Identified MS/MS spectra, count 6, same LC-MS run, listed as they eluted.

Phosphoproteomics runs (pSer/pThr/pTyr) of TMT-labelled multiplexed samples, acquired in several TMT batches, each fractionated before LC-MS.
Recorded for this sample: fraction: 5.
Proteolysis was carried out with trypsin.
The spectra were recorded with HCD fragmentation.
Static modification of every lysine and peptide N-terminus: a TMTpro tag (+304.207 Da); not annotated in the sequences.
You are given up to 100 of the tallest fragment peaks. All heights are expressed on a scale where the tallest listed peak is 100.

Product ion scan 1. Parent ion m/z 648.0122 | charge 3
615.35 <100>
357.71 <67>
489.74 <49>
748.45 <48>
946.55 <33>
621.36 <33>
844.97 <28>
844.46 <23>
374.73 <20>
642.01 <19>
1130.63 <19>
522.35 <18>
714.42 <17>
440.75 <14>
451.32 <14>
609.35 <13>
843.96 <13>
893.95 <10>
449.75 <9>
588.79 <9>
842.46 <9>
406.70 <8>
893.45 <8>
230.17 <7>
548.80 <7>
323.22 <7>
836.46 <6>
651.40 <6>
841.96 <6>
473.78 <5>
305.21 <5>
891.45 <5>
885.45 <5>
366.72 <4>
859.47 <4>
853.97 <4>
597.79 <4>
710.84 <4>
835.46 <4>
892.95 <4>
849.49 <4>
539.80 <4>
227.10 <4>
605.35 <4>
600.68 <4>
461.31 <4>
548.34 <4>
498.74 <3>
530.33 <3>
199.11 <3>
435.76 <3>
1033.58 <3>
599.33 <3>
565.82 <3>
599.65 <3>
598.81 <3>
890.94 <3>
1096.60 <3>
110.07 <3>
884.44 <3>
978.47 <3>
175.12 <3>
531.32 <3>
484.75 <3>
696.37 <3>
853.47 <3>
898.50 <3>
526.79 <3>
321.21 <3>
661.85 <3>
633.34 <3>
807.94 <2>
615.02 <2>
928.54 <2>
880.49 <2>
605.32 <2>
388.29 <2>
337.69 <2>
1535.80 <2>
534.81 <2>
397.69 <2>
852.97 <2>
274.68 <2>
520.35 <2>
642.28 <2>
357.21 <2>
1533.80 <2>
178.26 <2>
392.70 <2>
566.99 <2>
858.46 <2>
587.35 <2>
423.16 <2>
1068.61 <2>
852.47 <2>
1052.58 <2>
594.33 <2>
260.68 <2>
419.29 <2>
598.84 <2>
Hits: {"RSPS(+79.97)PSPTPEAK": "very strong"}
Chemical formula: C69[13C]14H139N18[15N]4O28P | Residues whose order the peaks leave open: P3-S4
Assignments:
| m/z | ion |
|---|---|
| 199.11 | internal PT |
| 227.10 | internal PE |
| 274.68 | b(2)++ |
| 305.21 | tag ion |
| 357.71 | b(4)-H3PO4++ |
| 374.73 | y(4)++ |
| 397.69 | b(4)-H2O++ |
| 406.70 | b(4)++ |
| 449.75 | b(6)-H3PO4++ |
| 451.32 | y(1) |
| 461.31 | b(1) |
| 473.78 | y(6)++ |
| 489.74 | b(6)-H2O++ |
| 498.74 | b(6)++ |
| 520.35 | a(2) |
| 522.35 | y(2) |
| 530.33 | b(2)-H2O |
| 531.32 | b(2)-NH3 |
| 548.34 | b(2) |
| 548.80 | b(8)-H3PO4++ |
| 565.82 | y(8)++ |
| 588.79 | b(8)-H2O++ |
| 597.79 | b(8)++ |
| 615.35 | parent-H3PO4+++ |
| 642.01 | parent-H2O+++ |
| 651.40 | y(3) |
| 661.85 | b(10)-H3PO4++ |
| 710.84 | b(10)++ |
| 714.42 | b(4)-H3PO4 |
| 748.45 | y(4) |
| 849.49 | y(5) |
| 898.50 | b(6)-H3PO4 |
| 928.54 | y(6)-H2O |
| 946.55 | y(6) |
| 978.47 | b(6)-H2O |
| 1033.58 | y(7) |
| 1096.60 | b(8)-H3PO4 |
| 1130.63 | y(8) |

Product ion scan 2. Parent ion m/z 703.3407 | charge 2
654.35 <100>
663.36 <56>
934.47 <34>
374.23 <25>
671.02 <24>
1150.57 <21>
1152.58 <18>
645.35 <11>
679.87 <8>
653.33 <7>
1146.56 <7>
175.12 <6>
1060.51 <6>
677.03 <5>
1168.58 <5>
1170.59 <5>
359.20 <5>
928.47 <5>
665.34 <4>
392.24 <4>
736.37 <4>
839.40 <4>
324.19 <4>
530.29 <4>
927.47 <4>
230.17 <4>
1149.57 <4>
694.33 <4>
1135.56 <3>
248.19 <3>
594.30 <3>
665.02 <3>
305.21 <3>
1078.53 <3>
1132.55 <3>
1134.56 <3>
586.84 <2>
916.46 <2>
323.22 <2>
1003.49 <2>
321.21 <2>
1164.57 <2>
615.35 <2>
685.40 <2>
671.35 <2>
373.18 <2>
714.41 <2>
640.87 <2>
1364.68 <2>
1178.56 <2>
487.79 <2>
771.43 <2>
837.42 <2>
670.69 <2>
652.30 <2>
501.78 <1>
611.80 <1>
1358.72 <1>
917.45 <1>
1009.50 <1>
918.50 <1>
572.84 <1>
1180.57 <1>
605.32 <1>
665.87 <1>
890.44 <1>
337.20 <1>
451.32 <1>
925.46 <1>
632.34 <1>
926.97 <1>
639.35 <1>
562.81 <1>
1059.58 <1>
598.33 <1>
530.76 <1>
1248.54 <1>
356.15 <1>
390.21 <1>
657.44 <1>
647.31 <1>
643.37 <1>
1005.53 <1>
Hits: {"S(+79.97)PTAAGFSQR": "very strong"}
Chemical formula: C51[13C]7H94N15[15N]2O21P | Residues whose order the peaks leave open: G6-F7, S8-Q9
Assignments:
| m/z | ion |
|---|---|
| 175.12 | y(1) |
| 305.21 | tag ion |
| 373.18 | y(3)-NH3 |
| 390.21 | y(3) |
| 594.30 | y(5) |
| 643.37 | b(4)-H3PO4 |
| 652.30 | b(3)-H2O |
| 654.35 | parent-H3PO4++ |
| 665.34 | y(6) |
| 694.33 | parent-H2O++ |
| 714.41 | b(5)-H3PO4 |
| 736.37 | y(7) |
| 771.43 | b(6)-H3PO4 |
| 837.42 | y(8) |
| 916.46 | y(9)-H2O |
| 917.45 | y(9)-NH3 |
| 918.50 | b(7)-H3PO4 |
| 934.47 | y(9) |
| 1005.53 | b(8)-H3PO4 |

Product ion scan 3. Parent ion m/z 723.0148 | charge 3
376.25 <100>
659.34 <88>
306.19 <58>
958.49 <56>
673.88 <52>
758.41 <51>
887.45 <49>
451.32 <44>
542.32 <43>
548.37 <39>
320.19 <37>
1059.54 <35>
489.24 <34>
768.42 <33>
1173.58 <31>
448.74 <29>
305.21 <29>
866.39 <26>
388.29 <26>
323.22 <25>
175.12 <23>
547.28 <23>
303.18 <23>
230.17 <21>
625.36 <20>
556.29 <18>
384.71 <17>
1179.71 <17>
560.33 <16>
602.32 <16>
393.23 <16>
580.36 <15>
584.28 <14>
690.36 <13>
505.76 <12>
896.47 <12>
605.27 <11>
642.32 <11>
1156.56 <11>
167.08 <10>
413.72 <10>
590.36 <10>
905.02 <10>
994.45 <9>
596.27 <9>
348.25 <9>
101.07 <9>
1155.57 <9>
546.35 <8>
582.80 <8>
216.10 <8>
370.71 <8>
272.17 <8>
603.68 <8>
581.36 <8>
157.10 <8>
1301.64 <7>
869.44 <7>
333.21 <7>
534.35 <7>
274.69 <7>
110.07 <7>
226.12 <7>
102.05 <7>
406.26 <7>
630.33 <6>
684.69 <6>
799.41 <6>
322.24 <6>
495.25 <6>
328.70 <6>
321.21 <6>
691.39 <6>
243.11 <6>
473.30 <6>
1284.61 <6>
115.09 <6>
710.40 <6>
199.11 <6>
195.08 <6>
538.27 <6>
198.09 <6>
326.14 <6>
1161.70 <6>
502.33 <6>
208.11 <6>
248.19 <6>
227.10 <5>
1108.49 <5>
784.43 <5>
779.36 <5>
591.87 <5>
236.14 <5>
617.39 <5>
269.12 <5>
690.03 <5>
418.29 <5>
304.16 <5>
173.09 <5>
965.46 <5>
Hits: {"APS(+79.97)PEQNTAEVGLGEQR": "strong"}
Chemical formula: C81[13C]7H145N24[15N]2O35P | Residues whose order the peaks leave open: S3-E5, G14-E15
Assignments:
| m/z | ion |
|---|---|
| 101.07 | imm(Q) |
| 102.05 | imm(E) |
| 157.10 | internal VG |
| 173.09 | internal TA |
| 175.12 | y(1) |
| 198.09 | internal NT-H2O |
| 199.11 | internal PE-CO |
| 216.10 | internal NT |
| 227.10 | internal PE |
| 243.11 | internal QN |
| 303.18 | y(2) |
| 305.21 | tag ion |
| 348.25 | a(1) |
| 376.25 | b(1) |
| 473.30 | b(2) |
| 489.24 | y(4) |
| 542.32 | b(3)-H3PO4 |
| 602.32 | y(5) |
| 642.32 | y(6)-NH3 |
| 659.34 | y(6) |
| 690.36 | parent-H3PO4+++ |
| 758.41 | y(7) |
| 768.42 | b(5)-H3PO4 |
| 866.39 | b(5) |
| 869.44 | y(8)-H2O |
| 887.45 | y(8) |
| 896.47 | b(6)-H3PO4 |
| 958.49 | y(9) |
| 994.45 | b(6) |
| 1059.54 | y(10) |
| 1108.49 | b(7) |
| 1155.57 | y(11)-H2O |
| 1156.56 | y(11)-NH3 |
| 1173.58 | y(11) |
| 1284.61 | y(12)-NH3 |
| 1301.64 | y(12) |

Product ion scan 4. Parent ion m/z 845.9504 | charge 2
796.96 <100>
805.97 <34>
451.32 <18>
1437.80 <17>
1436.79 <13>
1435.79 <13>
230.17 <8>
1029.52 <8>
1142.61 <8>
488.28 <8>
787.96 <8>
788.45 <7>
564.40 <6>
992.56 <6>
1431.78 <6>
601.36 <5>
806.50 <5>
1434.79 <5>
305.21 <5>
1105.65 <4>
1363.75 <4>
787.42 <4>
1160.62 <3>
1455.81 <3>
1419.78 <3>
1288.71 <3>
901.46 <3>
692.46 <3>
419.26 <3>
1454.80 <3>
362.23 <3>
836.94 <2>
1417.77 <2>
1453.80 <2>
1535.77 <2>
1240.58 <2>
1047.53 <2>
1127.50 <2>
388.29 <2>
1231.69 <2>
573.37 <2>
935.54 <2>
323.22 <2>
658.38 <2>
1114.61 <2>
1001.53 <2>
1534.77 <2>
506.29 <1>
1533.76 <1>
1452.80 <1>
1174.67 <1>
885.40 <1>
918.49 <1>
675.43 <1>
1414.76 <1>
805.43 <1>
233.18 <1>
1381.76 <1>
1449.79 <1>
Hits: {"GGS(+79.97)LGENQIK": "very strong"}
Chemical formula: C57[13C]14H122N15[15N]4O25P | Residues whose order the peaks leave open: none
Assignments:
| m/z | ion |
|---|---|
| 305.21 | tag ion |
| 362.23 | b(1) |
| 419.26 | b(2) |
| 451.32 | y(1) |
| 488.28 | b(3)-H3PO4 |
| 564.40 | y(2) |
| 601.36 | b(4)-H3PO4 |
| 658.38 | b(5)-H3PO4 |
| 675.43 | y(3)-NH3 |
| 692.46 | y(3) |
| 787.42 | b(6)-H3PO4 |
| 796.96 | parent-H3PO4++ |
| 806.50 | y(4) |
| 836.94 | parent-H2O++ |
| 885.40 | b(6) |
| 901.46 | b(7)-H3PO4 |
| 935.54 | y(5) |
| 992.56 | y(6) |
| 1029.52 | b(8)-H3PO4 |
| 1105.65 | y(7) |
| 1127.50 | b(8) |
| 1142.61 | b(9)-H3PO4 |
| 1174.67 | y(8)-H3PO4 |
| 1231.69 | y(9)-H3PO4 |
| 1240.58 | b(9) |

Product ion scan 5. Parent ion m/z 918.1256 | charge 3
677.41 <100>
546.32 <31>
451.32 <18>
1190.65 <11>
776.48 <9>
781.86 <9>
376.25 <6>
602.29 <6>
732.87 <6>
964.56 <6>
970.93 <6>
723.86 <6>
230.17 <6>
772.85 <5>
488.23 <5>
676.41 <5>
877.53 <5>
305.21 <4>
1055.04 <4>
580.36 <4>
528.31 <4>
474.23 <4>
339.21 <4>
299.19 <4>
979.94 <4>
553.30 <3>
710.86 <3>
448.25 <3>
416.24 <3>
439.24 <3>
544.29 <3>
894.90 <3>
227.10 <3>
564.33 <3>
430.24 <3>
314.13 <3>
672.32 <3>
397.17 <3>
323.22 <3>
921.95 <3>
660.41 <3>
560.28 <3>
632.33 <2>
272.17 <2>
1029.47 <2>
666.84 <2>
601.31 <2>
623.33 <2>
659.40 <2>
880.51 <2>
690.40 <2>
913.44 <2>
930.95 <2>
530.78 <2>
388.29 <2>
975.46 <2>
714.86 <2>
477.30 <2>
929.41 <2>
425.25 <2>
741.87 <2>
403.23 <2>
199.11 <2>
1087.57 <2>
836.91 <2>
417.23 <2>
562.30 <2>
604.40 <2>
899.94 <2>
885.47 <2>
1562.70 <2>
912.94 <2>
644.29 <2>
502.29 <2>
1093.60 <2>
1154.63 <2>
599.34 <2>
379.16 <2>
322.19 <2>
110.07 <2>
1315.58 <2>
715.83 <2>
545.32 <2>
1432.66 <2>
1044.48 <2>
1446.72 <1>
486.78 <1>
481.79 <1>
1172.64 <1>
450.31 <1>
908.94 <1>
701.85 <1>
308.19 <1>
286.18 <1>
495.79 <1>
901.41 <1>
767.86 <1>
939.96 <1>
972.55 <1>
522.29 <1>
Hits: {"ATS(+79.97)PPHLDGTSNPESTVPEK": "very strong"}
Chemical formula: C103[13C]14H189N26[15N]4O43P | Residues whose order the peaks leave open: P4-H6, L7-D8, G9-N12
Assignments:
| m/z | ion |
|---|---|
| 110.07 | imm(H) |
| 199.11 | internal PE-CO |
| 227.10 | internal PE |
| 305.21 | tag ion |
| 314.13 | internal PES |
| 339.21 | y(3)++ |
| 376.25 | b(1) |
| 439.24 | b(6)-H3PO4++ |
| 451.32 | y(1) |
| 477.30 | b(2) |
| 488.23 | b(6)++ |
| 495.79 | b(7)-H3PO4++ |
| 546.32 | b(3)-H3PO4 |
| 553.30 | b(8)-H3PO4++ |
| 560.28 | internal PPHLD |
| 580.36 | y(2) |
| 602.29 | b(8)++ |
| 632.33 | b(10)-H3PO4++ |
| 644.29 | b(3) |
| 659.40 | y(3)-H2O |
| 672.32 | b(10)-H2O++ |
| 677.41 | y(3) |
| 715.83 | b(11)-H2O++ |
| 732.87 | b(12)-H3PO4++ |
| 772.85 | b(12)-H2O++ |
| 776.48 | y(4) |
| 781.86 | b(12)++ |
| 877.53 | y(5) |
| 885.47 | parent-H3PO4+++ |
| 894.90 | b(14)++ |
| 929.41 | b(15)-H2O++ |
| 939.96 | b(16)-H3PO4++ |
| 964.56 | y(6) |
| 975.46 | b(6) |
| 979.94 | b(16)-H2O++ |
| 1029.47 | b(17)-H2O++ |
| 1055.04 | y(17)++ |
| 1093.60 | y(7) |
| 1172.64 | y(8)-H2O |
| 1190.65 | y(8) |
| 1562.70 | b(12) |

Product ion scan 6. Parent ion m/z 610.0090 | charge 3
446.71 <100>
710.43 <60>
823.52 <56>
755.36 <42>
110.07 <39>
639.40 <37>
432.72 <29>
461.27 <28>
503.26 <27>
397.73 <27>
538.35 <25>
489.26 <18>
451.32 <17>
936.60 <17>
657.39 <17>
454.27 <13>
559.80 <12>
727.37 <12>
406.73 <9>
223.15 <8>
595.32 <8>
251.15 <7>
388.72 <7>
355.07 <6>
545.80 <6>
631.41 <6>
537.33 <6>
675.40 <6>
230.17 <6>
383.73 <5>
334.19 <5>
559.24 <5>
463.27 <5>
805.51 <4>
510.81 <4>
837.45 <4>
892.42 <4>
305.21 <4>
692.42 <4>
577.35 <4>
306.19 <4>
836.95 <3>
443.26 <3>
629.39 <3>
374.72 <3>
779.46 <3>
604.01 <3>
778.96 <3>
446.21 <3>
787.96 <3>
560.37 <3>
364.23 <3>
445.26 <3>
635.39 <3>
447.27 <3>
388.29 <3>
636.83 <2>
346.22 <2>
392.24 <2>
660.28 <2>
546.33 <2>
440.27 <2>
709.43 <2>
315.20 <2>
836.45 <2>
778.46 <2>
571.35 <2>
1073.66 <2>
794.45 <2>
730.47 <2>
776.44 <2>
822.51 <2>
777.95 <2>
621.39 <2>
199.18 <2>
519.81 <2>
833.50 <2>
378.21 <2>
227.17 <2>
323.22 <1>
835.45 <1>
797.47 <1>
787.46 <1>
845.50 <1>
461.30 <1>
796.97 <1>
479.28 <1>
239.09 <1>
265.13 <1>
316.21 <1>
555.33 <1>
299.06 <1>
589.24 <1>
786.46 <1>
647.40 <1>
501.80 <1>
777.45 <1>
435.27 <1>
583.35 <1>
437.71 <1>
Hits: {"SS(+79.97)PVHIIATSK": "strong"}
Chemical formula: C66[13C]14H137N16[15N]4O25P | Residues whose order the peaks leave open: P3-V4
Assignments:
| m/z | ion |
|---|---|
| 110.07 | imm(H) |
| 199.18 | internal II-CO |
| 223.15 | internal HI-CO |
| 227.17 | internal II |
| 251.15 | internal HI |
| 305.21 | tag ion |
| 334.19 | internal PVH |
| 364.23 | internal HII |
| 392.24 | b(1) |
| 397.73 | b(5)-H3PO4++ |
| 435.27 | internal HIIA |
| 437.71 | b(5)-H2O++ |
| 446.71 | b(5)++ |
| 447.27 | internal PVHI |
| 451.32 | y(1) |
| 454.27 | b(6)-H3PO4++ |
| 461.27 | b(2)-H3PO4 |
| 503.26 | b(6)++ |
| 510.81 | b(7)-H3PO4++ |
| 537.33 | y(7)++ |
| 538.35 | y(2) |
| 546.33 | b(8)-H3PO4++ |
| 559.24 | b(2) |
| 559.80 | b(7)++ |
| 577.35 | parent-H3PO4+++ |
| 595.32 | b(8)++ |
| 604.01 | parent-H2O+++ |
| 621.39 | y(3)-H2O |
| 635.39 | y(9)++ |
| 636.83 | b(9)-H2O++ |
| 639.40 | y(3) |
| 657.39 | b(4)-H3PO4 |
| 692.42 | y(4)-H2O |
| 710.43 | y(4) |
| 727.37 | a(4) |
| 755.36 | b(4) |
| 794.45 | b(5)-H3PO4 |
| 805.51 | y(5)-H2O |
| 823.52 | y(5) |
| 892.42 | b(5) |
| 936.60 | y(6) |
| 1073.66 | y(7) |